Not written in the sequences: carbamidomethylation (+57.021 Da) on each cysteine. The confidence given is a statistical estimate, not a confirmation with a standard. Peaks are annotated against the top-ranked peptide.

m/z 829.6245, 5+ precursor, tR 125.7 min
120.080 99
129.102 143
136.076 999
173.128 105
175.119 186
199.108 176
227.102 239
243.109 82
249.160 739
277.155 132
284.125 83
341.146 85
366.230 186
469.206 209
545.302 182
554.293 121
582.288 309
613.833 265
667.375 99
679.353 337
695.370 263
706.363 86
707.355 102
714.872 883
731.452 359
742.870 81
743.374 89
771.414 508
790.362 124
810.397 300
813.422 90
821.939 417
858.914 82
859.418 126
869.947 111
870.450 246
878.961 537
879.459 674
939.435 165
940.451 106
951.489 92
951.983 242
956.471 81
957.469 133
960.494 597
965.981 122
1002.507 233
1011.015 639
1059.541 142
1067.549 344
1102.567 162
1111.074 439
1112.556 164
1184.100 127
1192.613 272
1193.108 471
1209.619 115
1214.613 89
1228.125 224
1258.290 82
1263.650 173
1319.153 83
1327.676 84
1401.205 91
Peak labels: 175.119: y1, 731.452: y6, 366.230: y6^2, 545.302: y10^2, 613.833: y11^2, 679.353: y12^2, 714.872: y13^2, 771.414: y14^2, 821.939: y15^2, 878.961: y16^2, 960.494: y17^2, 1011.015: y18^2, 1067.549: y19^2, 1111.074: y20^2, 1192.613: y21^2, 1228.125: y22^2, 1263.650: y23^2, 1327.676: y24^2, 1401.205: y25^2, 1214.613: y33^3, 277.155: b2, 706.363: y13-NH3^2, 813.422: y15-NH3^2, 869.947: y16-H2O^2, 870.450: y16-NH3^2, 951.489: y17-H2O^2, 951.983: y17-NH3^2, 1002.507: y18-NH3^2, 1102.567: y20-NH3^2, 1184.100: y21-NH3^2, 1319.153: y24-NH3^2, 249.160: a2, 199.108: internal-PE-CO, 227.102: internal-PE, 243.109: internal-GGQ, 284.125: internal-PEG, 341.146: internal-PEGG, 469.206: internal-PEGGQ, 582.288: internal-PEGGQL, 120.080: immonium F, 136.076: immonium Y, 879.459: y16^2 13C, 1193.108: y21^2 13C
Top candidate: LYPEGGQLLDEKFQAAYSLTYNTIAMHSGVDTSVLRR, probability 0.99
PTMs: none | Elemental formula: C184H287N49O58S | Precursor error: +3.0 ppm | Share of listed intensity explained: 82% | Bonds covered: 20 of 36 | Stretches of unproven order: L1-Y2, P3-E4, G5-K12, S28-D31, T32-R36

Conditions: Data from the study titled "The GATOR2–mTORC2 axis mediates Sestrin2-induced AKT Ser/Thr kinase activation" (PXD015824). This one is from Homo sapiens. The digest was prepared with trypsin. Spectra from Orbitrap Fusion, fragmentation method HCD.